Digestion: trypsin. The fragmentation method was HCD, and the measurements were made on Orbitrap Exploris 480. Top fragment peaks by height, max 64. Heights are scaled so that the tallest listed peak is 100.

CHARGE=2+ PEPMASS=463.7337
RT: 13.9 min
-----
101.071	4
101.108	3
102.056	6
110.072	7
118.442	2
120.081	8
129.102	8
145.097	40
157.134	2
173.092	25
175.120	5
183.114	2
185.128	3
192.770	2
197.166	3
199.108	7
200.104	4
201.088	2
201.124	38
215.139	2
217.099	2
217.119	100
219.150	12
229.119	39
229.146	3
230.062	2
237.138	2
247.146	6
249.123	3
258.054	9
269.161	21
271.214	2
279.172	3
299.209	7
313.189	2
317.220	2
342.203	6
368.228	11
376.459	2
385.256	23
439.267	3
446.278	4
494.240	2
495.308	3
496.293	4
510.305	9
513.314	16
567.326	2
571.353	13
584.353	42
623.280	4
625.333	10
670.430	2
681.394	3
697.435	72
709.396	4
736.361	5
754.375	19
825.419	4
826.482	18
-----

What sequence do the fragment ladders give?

From precursor m/z 463.7337 and charge 2+, the neutral mass comes to 925.453 Da.

The y ions, taken from the C-terminus, build up from water plus a proton (19.018):
y2 269.161: +250.143 = maybe H + L/I; order not shown
y3 368.228: +99.067 = V
y4 439.267: +71.039 = A
y5 510.305: +71.038 = A
y6 625.333: +115.028 = D
y7 754.375: +129.042 = E
y8 825.419: +71.044 = A
Last y ion to whole peptide (MH+): 101.04 = T

These steps get as far as TAEDAAV(250.143 Da), leaving the gaps open.

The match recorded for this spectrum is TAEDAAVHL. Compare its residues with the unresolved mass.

250.143: HL, 250.143 by calculation
The whole peptide comes to 925.451 Da, against 925.453 measured.

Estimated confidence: 99%
Matched peaks: 145.097 (a(2)) | 173.092 (b(2)) | 269.161 (y(2)) | 754.375 (y(7)) | 368.228 (y(3)) | 625.333 (y(6)) | 510.305 (y(5)) | 110.072 (H immonium) | 102.056 (E immonium) | 736.361 (y(7)-H2O) | 825.419 (y(8)) | 439.267 (y(4))